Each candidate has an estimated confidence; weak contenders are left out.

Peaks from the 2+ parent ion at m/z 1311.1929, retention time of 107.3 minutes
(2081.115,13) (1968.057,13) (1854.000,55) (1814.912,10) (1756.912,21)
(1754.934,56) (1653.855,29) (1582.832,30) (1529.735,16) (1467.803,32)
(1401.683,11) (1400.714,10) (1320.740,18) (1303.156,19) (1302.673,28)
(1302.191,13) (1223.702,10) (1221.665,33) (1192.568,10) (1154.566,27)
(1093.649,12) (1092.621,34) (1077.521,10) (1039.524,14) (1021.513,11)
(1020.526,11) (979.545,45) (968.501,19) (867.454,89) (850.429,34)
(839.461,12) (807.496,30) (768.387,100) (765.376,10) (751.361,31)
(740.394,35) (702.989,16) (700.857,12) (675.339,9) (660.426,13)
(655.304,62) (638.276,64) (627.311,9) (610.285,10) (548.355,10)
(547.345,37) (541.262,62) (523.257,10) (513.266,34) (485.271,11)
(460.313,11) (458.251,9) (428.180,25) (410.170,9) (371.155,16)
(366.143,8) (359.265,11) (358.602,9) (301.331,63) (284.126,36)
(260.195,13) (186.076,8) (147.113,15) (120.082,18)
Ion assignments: 147.113 (y1 +K), 260.195 (y2 +I), 359.265 (y3 +V), 460.313 (y4 +T), 547.345 (y5 +S), 660.426 (y6 +I), 807.496 (y7 +F), 979.545 (y9 +GD), 1092.621 (y10 +L), 1221.665 (y11 +E), 1320.740 (y12 +V), 1467.803 (y13 +F), 1582.832 (y14 +D), 1653.855 (y15 +A), 1754.934 (y16 +T), 1854.000 (y17 +V), 2081.115 (y19 +NI), 284.126 (b3 +PGE), 371.155 (b4 +S), 428.180 (b5 +G), 541.262 (b6 +I), 655.304 (b7 +N), 768.387 (b8 +I), 867.454 (b9 +V), 968.501 (b10 +T), 1039.524 (b11 +A), 1154.566 (b12 +D), 1400.714 (b14 +FV), 1529.735 (b15 +E), 410.170 (b5-H2O), 523.257 (b6-H2O), 638.276 (b7-NH3), 751.361 (b8-NH3), 850.429 (b9-NH3), 1021.513 (b11-H2O), 513.266 (a6), 627.311 (a7), 740.394 (a8), 839.461 (a9), 1302.191 (precursor-H2O^2+), 1302.673 (precursor-NH3^2+), 120.082 (Imm-F)
Call: PGESGINIVTADFVELGDFISTVIK
Probability correct: 0.99
Competing matches: none
Precursor mass error: +2.9 ppm; Share of listed intensity explained: 81%; Cleavages seen: 21 of 24; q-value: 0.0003; Protein's organism: Mus musculus; Precursor neutral mass: 2620.371 Da; Order not shown by the fragments: P1-E3, G17-D18

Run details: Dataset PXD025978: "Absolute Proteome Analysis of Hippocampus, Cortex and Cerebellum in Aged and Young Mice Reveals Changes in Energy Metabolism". Biological source: Mus musculus. Experimental condition: strain: C57BL/10J; extract: SDS lysate, MED FASP LysC and trypsin digest. Enzyme used for proteolysis: trypsin. Acquisition: HCD on Q Exactive HF.